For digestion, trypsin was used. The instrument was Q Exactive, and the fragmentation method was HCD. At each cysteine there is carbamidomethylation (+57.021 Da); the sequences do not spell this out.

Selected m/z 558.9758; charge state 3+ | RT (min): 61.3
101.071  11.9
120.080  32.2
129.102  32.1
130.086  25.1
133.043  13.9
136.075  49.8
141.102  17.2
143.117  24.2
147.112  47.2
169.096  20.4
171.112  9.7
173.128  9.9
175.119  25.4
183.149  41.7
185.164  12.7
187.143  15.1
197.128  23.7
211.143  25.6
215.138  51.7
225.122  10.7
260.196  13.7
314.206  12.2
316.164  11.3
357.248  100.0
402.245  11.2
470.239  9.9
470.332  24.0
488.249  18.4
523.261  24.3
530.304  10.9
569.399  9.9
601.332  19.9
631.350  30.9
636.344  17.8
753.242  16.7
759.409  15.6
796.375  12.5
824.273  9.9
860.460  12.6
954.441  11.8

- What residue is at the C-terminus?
  Arginine, R.

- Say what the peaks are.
  175.12: y_1+ +R
402.25: y_3+ +VQ
530.30: y_4+ +Q
631.35: y_5+ +T
759.41: y_6+ +Q
860.46: y_7+ +T
169.10: b_2+ +PA
316.16: b_3+ +F
488.25: b_5+ +TA
601.33: b_6+ +L
470.24: b_5-H2O+
141.10: a_2+
101.07: immonium Q
120.08: immonium F

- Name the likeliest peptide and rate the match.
  * PAFTALLTTQTQVQR, probability 0.99

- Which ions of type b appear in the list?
  b2, b3, b5 and b6.

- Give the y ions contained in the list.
  y1, y3, y4, y5, y6 and y7.

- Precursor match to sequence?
  Referenced to the computed m/z of 558.9773, the error is -2.7 ppm.